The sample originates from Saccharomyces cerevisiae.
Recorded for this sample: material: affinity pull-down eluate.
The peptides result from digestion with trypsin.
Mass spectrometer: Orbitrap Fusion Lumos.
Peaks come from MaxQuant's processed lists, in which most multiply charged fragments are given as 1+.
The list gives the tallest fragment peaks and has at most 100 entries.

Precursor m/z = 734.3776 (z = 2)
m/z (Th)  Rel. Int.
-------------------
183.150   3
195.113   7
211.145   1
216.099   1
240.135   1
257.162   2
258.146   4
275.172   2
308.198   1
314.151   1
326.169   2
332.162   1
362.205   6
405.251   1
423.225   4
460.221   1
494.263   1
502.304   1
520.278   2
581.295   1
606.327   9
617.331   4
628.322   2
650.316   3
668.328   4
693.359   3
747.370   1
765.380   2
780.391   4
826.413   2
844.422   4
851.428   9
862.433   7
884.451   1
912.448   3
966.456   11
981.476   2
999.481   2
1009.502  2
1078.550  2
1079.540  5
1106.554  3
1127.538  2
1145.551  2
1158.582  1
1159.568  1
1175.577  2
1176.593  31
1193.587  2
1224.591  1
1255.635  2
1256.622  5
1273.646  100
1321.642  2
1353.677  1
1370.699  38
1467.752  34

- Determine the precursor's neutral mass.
  Neutral mass = 2 × (m/z − 1.00728) = 1466.741 Da.

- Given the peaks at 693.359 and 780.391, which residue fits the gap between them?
  The observed gap, 87.032, agrees with the residue mass of serine (S), 87.032.

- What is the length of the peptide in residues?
  It has 14 residues.

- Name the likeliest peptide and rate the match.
  PPPPIDASSPFSQK
Probability: 0.99

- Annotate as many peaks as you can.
  - y(2) +QK, 275.17
- y(3) +S, 362.21
- y(5) +PF, 606.33
- y(6) +S, 693.36
- y(7) +S, 780.39
- y(8) +A, 851.43
- y(9) +D, 966.46
- y(10) +I, 1079.54
- y(11) +P, 1176.59
- y(12) +P, 1273.65
- y(13) +P, 1370.70
- b(2) +PP, 195.11
- b(5) +PPI, 502.30
- b(6) +D, 617.33
- b(9) +ASS, 862.43
- b(11) +PF, 1106.55
- b(12) +S, 1193.59
- b(13) +Q, 1321.64
- y(2)-H2O, 257.16
- y(2)-NH3, 258.15
- y(11)-H2O, 1158.58
- y(11)-NH3, 1159.57
- y(12)-H2O, 1255.64
- y(12)-NH3, 1256.62
- y(12)-H2O²⁺, 628.32
- y(13)-NH3, 1353.68
- b(9)-H2O, 844.42
- b(12)-H2O, 1175.58
- p, 1467.75
- internal PI-CO, 183.15
- internal PI, 211.15
- internal SQ, 216.10
- internal PPI, 308.20
- internal SPF-H2O, 314.15
- internal PID, 326.17
- internal SPF, 332.16
- internal PPPI, 405.25
- internal PPID, 423.23
- internal PFSQ, 460.22
- internal PPIDA, 494.26
- internal PPPID, 520.28
- internal PPIDAS, 581.30

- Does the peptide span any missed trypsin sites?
  Zero missed sites.

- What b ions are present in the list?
  b2, b5, b6, b9, b11, b12 and b13.

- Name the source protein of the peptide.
  Phosphoglycerate mutase 1 (GPM1, P00950), residues 120 to 133.